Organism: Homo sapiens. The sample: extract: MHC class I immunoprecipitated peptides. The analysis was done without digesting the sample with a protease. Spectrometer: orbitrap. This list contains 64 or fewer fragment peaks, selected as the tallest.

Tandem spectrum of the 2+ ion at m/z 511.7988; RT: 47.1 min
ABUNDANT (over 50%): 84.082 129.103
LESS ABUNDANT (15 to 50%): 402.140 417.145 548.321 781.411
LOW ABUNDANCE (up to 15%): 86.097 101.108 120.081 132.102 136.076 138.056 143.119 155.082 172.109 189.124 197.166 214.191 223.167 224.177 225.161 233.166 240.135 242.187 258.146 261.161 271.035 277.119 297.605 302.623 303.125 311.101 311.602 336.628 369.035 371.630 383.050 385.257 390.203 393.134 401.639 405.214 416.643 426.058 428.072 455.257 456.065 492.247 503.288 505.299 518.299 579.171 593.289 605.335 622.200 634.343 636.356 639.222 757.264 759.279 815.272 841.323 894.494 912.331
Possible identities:
1. KLFEKSTGL, 99%
Mods: none
Elemental formula: C47H79N11O14
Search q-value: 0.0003
Protein: Centromere protein R (ITGB3BP, Q13352)
Location: 150-158
Organism: Homo sapiens
Residues whose order the peaks leave open: K5-T7
Peak identities: y1 +L 132.102 | y2 +G 189.124 | y5 +KST 505.299 | y6 +E 634.343 | y7 +F 781.411 | y8 +L 894.494 | b2 +KL 242.187 | b4 +FE 518.299 | b2-H2O 224.177 | b2-NH3 225.161 | a1 101.108 | a2 214.191 | prec-NH3++ 503.288 | imm(K-NH3) 84.082 | imm(L/I) 86.097 | imm(F) 120.081